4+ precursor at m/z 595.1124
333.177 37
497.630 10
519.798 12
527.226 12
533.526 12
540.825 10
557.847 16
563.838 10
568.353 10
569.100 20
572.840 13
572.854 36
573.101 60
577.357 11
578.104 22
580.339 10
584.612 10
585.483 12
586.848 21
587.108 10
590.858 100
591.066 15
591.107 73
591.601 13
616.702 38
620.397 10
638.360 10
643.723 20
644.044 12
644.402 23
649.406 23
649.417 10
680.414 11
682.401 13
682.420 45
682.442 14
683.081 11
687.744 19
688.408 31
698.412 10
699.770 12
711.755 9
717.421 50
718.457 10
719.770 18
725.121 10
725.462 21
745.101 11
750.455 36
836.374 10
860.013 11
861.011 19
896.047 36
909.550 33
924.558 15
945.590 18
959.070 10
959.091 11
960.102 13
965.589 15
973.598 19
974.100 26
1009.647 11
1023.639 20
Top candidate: KVGYKLHGRTLRPALVGVVKDA (prob. 90%)
Mods: none; Molecular formula: C108H185N33O27; Theoretical neutral mass: 2376.4118 Da; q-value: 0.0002; Protein: GrpE protein homolog 1, mitochondrial (Grpel1, Q99LP6); Protein positions: 196-217; Precursor neutral mass: 2376.420 Da
Labelled peaks:
* 333.18 = y3
* 590.86 = precursor-NH3++++
* 591.11 = precursor-NH3++++ M+1
* 649.41 = b18+++
* 682.42 = b19+++
* 698.41 = y19+++
* 717.42 = y20+++
* 725.12 = b20+++
* 725.46 = b20+++ M+1
* 750.46 = y21+++
* 965.59 = y18++
* 973.60 = b18++
* 974.10 = b18++ M+1

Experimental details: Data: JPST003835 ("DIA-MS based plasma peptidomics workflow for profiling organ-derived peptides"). Sample origin: Mus musculus. The sample: material: liver; extract: endogenous peptide extract. Data were acquired on peptides that had not been treated with a protease. Spectra were acquired on timsTOF HT.